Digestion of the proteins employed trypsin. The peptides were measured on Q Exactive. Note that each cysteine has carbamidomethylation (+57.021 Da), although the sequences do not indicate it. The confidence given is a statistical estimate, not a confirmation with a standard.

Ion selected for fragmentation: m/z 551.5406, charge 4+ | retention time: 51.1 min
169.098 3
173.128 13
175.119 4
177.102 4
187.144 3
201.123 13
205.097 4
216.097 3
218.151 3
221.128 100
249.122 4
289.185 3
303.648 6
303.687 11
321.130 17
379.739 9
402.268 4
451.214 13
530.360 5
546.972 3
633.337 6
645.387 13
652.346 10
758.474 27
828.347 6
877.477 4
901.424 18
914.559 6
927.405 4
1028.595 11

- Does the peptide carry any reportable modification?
  No, none to report.

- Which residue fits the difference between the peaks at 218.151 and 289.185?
  Between the peaks lies a gap of 71.034, matching alanine (A), for which the residue mass is 71.037.

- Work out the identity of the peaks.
  177.102 is FG-CO internal, 201.123 is y2-NH3, 205.097 is FG internal, 218.151 is y2, 221.128 is a2, 249.122 is b2, 289.185 is y3, 379.739 is y7(2+), 402.268 is y4, 530.360 is y5, 546.972 is y15(3+), 633.337 is y18(3+), 645.387 is y6, 652.346 is y19(3+), 758.474 is y7, 877.477 is y16(2+), 901.424 is b17(2+), 914.559 is y9, 1028.595 is y10

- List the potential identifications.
  TFGGSDGYKYVNGVLDKLAAK (confidence 99%)

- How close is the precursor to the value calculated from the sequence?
  The error is +0.5 ppm, given a calculated m/z of 551.5403.